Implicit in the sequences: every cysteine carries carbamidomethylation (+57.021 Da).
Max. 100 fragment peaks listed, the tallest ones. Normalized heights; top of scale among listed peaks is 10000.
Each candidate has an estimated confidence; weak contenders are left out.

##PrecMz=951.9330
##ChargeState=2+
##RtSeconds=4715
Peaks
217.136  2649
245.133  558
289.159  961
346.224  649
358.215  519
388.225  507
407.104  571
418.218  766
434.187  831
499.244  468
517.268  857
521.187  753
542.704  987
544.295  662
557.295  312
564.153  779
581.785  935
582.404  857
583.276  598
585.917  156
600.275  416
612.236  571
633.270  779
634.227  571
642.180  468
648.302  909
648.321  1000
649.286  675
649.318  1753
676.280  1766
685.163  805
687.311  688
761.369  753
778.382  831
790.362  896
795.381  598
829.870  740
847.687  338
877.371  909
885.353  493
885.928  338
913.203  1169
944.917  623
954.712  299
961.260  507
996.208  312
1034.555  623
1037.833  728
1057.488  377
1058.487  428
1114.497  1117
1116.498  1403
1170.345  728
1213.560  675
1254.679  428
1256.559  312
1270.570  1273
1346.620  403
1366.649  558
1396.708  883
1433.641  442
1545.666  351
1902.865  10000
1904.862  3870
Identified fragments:
mz,ion
217.14,a2
245.13,b2
289.16,y2
358.22,b3
388.23,y3
517.27,y4
633.27,b5
648.32,y5
795.38,y6
829.87,y14^2+
1057.49,y8
1058.49,y8 iso1
1114.50,y9
1213.56,y10
1270.57,y11
1545.67,y13
Likeliest peptide: MIIDCGVGDFFMEVNR (very high, 99%)
Modifications: only the fixed ones; Formula: C82H127N21O25S3; Monoisotopic mass: 1901.8474 Da; Precursor mass error: +2.1 ppm; Matched intensity: 23%; Cleavages seen: 11 of 15; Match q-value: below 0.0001; Order taken from the database: M1-I2, D4-C5, D9-F10, N15-R16

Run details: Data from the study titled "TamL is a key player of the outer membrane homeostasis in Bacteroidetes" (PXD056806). The sample under study is from Flavobacterium johnsoniae. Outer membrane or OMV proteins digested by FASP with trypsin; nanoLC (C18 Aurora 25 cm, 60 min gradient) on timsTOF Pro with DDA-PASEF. The sample: medium: CYE medium. Digestion was done with trypsin. Acquired on timsTOF Pro.